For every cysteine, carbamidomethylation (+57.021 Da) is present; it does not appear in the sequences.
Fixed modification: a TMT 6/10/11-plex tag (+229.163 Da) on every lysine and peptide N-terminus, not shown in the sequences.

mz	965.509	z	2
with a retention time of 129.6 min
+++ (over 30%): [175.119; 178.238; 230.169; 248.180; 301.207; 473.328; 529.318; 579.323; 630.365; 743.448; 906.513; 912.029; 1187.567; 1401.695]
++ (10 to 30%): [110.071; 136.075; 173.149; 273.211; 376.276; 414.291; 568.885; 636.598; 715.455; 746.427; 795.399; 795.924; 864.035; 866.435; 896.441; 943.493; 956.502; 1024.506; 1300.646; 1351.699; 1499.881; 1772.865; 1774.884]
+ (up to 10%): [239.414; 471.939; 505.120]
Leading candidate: AIDTIYQTTDFSGIR
Confidence: 99%
PTMs: only the fixed ones | Molecular formula: C83[13C]4H137N20[15N]O28 | Theoretical neutral mass: 1929.0046 Da | Matched intensity: 62% | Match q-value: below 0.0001 | Organism: Felis catus | Measured neutral mass: 1929.003 Da
Peak annotations: 175.119 -> y1, 579.323 -> y5, 795.399 -> y7, 896.441 -> y8, 1024.506 -> y9, 1187.567 -> y10, 1300.646 -> y11, 1401.695 -> y12, 301.207 -> b1, 414.291 -> b2, 529.318 -> b3, 630.365 -> b4, 743.448 -> b5, 906.513 -> b6, 1351.699 -> b10, 273.211 -> a1, 715.455 -> a5, 956.502 -> prec-18^2, 136.075 -> imm(Y), 230.169 -> whole tag

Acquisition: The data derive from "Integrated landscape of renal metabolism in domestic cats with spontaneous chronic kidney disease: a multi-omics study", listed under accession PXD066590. Sample from Felis catus. Proteolysis was carried out with trypsin. Instrument = Orbitrap Fusion Lumos.